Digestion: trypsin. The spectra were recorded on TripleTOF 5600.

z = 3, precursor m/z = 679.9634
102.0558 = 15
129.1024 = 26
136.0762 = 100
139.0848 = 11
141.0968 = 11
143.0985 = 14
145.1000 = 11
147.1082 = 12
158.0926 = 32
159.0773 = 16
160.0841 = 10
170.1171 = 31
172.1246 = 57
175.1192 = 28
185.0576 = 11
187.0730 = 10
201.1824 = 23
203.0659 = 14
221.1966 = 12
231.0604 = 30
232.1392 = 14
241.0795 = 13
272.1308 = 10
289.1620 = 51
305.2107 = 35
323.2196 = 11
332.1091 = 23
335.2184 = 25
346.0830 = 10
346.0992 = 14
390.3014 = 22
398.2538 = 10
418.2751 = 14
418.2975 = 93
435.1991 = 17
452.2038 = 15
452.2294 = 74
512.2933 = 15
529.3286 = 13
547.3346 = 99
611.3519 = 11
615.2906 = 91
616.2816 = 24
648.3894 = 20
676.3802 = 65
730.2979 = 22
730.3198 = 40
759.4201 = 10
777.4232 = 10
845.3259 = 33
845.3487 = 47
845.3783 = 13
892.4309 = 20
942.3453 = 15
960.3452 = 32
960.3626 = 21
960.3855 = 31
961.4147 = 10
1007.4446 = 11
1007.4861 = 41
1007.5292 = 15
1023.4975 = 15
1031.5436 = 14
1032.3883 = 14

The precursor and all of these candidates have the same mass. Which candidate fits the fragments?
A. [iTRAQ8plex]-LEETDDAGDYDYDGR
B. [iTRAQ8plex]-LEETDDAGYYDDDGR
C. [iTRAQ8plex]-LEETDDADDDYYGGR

The answer is [iTRAQ8plex]-LEETDDADDDYYGGR, option C. Matching b and y ions: 8 for A, 8 for B and 13 for C.

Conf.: 99%
Assignments: imm E (102.0558), imm Y (136.0762), y1-NH3 (158.0926), internal DA-CO (159.0773), y1 (175.1192), internal DA (187.0730), internal DD-CO (203.0659), internal DD (231.0604), y2 (232.1392), y3-NH3 (272.1308), y3 (289.1620), intact tag (305.2107), internal TDD (332.1091), a1 (390.3014), b1 (418.2975), y4-NH3 (435.1991), y4 (452.2294), b2-H2O (529.3286), b2 (547.3346), y5 (615.2906), a3 (648.3894), b3 (676.3802), y6 (730.3198), b4-H2O (759.4201), b4 (777.4232), y7 (845.3487), y8-H2O (942.3453), y8 (960.3626), b6 (1007.4861)